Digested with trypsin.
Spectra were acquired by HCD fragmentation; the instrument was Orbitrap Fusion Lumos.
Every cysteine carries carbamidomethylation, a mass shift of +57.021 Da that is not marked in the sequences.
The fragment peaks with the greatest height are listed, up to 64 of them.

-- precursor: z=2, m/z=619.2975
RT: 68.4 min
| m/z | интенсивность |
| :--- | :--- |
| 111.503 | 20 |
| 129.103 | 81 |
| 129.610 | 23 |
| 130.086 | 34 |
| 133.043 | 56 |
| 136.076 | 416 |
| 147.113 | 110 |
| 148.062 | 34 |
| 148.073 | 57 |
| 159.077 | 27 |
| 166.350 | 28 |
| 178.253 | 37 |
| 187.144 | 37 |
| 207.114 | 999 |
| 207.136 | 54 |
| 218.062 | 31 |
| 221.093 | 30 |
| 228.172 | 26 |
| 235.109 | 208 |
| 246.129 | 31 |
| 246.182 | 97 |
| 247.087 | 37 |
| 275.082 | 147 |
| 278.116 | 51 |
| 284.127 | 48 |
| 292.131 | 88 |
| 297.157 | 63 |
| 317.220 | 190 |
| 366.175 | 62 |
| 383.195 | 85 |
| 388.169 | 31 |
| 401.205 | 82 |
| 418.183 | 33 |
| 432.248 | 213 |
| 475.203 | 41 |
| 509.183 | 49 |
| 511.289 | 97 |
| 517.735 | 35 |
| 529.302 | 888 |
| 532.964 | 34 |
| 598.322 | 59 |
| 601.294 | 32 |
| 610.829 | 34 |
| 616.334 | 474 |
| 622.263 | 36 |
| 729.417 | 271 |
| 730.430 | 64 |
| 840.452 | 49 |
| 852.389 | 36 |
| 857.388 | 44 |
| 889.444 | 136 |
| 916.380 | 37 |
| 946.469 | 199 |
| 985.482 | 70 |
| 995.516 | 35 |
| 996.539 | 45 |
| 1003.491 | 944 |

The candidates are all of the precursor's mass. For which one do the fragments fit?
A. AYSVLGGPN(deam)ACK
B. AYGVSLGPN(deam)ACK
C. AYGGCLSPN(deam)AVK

Answer: C
Number of matched b and y ions: 3 for A, 5 for B and 14 for C.

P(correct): 99%
Annotated peaks: y1-H2O at 129.10; y1-NH3 at 130.09; immonium C(cam) at 133.04; immonium Y at 136.08; y1 at 147.11; a2 at 207.11; GC internal at 218.06; YG internal at 221.09; y2-H2O at 228.17; b2 at 235.11; y2 at 246.18; GGC internal at 275.08; YGG internal at 278.12; PN(deam)A internal at 284.13; b3 at 292.13; y3 at 317.22; PN(deam)AV internal at 383.20; GGCL internal at 388.17; y4 at 432.25; b5 at 509.18; y5 at 529.30; y6-H2O at 598.32; y6 at 616.33; b6 at 622.26; y7 at 729.42; y8 at 889.44; y9 at 946.47; y10-H2O at 985.48; y10 at 1003.49